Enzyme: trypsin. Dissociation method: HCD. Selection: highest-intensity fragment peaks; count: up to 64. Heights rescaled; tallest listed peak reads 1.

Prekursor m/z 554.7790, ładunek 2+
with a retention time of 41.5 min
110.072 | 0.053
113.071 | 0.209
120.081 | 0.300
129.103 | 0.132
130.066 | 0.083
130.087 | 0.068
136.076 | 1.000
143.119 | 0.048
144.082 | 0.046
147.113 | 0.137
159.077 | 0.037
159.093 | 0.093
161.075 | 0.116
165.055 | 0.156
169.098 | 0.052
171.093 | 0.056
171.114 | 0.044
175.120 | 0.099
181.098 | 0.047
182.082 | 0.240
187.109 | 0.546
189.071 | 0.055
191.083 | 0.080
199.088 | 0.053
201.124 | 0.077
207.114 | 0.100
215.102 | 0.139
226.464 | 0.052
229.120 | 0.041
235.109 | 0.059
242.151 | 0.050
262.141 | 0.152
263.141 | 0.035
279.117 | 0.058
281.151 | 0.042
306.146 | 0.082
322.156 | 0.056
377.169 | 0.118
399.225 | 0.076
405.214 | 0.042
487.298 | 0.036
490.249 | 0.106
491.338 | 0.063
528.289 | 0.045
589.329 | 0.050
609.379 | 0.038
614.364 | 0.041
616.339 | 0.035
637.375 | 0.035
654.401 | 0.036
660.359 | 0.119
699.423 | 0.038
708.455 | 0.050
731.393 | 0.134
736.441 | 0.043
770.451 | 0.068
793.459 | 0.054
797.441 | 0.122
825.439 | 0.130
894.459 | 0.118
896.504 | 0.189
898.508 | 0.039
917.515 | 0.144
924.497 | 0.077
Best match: DVYAAVIDDK
ID confidence: 0.99
Modified residues: none; Elemental formula: C49H77N11O18; Error: -1.2 ppm; Matched intensity: 46%; Cleavages seen: 8 of 9; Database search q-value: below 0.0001; Measured neutral mass: 1107.543 Da; Residues the ladder does not order: D1-V2
Assignments:
110.072 | 0.053 = ?
113.071 | 0.209 = ?
120.081 | 0.300 = ?
129.103 | 0.132 = y1-H2O
130.066 | 0.083 = ?
130.087 | 0.068 = y1-NH3
136.076 | 1.000 = imm(Y)
143.119 | 0.048 = ?
144.082 | 0.046 = ?
147.113 | 0.137 = y1
159.077 | 0.037 = ?
159.093 | 0.093 = ?
161.075 | 0.116 = ?
165.055 | 0.156 = ?
169.098 | 0.052 = ?
171.093 | 0.056 = ?
171.114 | 0.044 = ?
175.120 | 0.099 = ?
181.098 | 0.047 = ?
182.082 | 0.240 = ?
187.109 | 0.546 = a2
189.071 | 0.055 = ?
191.083 | 0.080 = ?
199.088 | 0.053 = ?
201.124 | 0.077 = ?
207.114 | 0.100 = ?
215.102 | 0.139 = b2
226.464 | 0.052 = ?
229.120 | 0.041 = ?
235.109 | 0.059 = ?
242.151 | 0.050 = internal AAV
262.141 | 0.152 = y2
263.141 | 0.035 = ?
279.117 | 0.058 = ?
281.151 | 0.042 = ?
306.146 | 0.082 = internal YAA
322.156 | 0.056 = ?
377.169 | 0.118 = y3
399.225 | 0.076 = internal AVID
405.214 | 0.042 = internal VYAA
487.298 | 0.036 = ?
490.249 | 0.106 = y4
491.338 | 0.063 = ?
528.289 | 0.045 = ?
589.329 | 0.050 = y5
609.379 | 0.038 = ?
614.364 | 0.041 = ?
616.339 | 0.035 = ?
637.375 | 0.035 = ?
654.401 | 0.036 = ?
660.359 | 0.119 = y6
699.423 | 0.038 = ?
708.455 | 0.050 = ?
731.393 | 0.134 = y7
736.441 | 0.043 = ?
770.451 | 0.068 = ?
793.459 | 0.054 = ?
797.441 | 0.122 = ?
825.439 | 0.130 = ?
894.459 | 0.118 = y8
896.504 | 0.189 = ?
898.508 | 0.039 = ?
917.515 | 0.144 = ?
924.497 | 0.077 = ?